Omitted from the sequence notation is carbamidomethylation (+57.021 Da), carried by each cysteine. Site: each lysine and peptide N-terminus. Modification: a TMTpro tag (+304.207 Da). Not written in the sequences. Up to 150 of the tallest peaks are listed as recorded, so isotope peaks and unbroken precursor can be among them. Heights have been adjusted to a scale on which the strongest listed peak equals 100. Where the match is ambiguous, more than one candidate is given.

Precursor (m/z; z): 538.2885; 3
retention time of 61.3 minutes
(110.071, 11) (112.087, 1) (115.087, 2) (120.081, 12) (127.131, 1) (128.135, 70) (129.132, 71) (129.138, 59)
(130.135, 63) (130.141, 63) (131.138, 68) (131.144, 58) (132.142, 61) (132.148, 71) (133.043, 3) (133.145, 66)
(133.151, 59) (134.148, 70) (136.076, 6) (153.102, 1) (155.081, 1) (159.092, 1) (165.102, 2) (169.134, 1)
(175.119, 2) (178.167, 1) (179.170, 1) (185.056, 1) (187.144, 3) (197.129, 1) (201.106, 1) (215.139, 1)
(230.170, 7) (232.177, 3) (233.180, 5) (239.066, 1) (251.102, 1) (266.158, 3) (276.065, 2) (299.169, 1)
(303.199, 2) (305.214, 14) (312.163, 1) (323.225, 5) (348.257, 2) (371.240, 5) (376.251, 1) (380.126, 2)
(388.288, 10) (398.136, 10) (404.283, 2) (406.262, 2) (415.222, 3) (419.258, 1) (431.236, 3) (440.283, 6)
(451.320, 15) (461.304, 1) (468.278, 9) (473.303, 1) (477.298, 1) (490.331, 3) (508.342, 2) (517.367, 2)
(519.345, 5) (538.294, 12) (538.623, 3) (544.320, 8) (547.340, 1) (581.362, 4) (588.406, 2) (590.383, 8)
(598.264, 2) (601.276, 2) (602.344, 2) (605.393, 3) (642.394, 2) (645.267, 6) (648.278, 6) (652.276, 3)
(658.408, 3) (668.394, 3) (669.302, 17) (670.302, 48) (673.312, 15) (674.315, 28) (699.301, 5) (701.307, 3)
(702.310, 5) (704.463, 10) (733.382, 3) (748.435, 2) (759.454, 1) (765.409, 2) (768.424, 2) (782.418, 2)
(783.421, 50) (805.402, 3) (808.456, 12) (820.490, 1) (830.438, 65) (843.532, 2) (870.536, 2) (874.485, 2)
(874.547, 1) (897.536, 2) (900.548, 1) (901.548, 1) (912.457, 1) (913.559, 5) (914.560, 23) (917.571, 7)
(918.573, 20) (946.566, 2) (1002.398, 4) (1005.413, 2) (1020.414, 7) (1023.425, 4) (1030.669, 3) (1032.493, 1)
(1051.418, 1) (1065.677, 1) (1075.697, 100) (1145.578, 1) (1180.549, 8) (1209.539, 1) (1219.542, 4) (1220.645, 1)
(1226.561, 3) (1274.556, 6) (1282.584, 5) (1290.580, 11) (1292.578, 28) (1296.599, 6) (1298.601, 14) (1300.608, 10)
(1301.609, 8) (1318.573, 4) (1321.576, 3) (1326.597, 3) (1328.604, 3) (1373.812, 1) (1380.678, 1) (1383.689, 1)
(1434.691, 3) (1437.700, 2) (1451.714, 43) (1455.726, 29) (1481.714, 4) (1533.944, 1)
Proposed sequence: YLSDPMEK and a sodium ion in place of a proton (+21.982 Da), position not fixed by the fragments (highly likely)
From protein: Synaptoporin (Synpr, P22831)
Protein's organism: Rattus norvegicus
Peak identities: 127.13 (reporter), 128.14 (reporter), 129.13 (reporter), 129.14 (reporter), 130.14 (reporter), 130.14 (reporter), 131.14 (reporter), 131.14 (reporter), 132.14 (reporter), 132.15 (reporter), 133.15 (reporter), 133.15 (reporter), 134.15 (reporter), 136.08 (immonium Y), 305.21 (cleaved tag), 440.28 (a1), 451.32 (y1), 468.28 (b1), 581.36 (b2), 602.34 (y2), 668.39 (b3), 733.38 (y3), 765.41 (b4-H2O), 783.42 (b4), 830.44 (y4), 1032.49 (y6), 1145.58 (y7)

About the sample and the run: The sample under study is from Rattus norvegicus. Sample details: material: hippocampus; time: aged (70 weeks old at start); tmt mix: ethanol gavage and water gavage rats; fraction: 3. Proteins were digested with trypsin. Mass spectrometer: Q Exactive HF.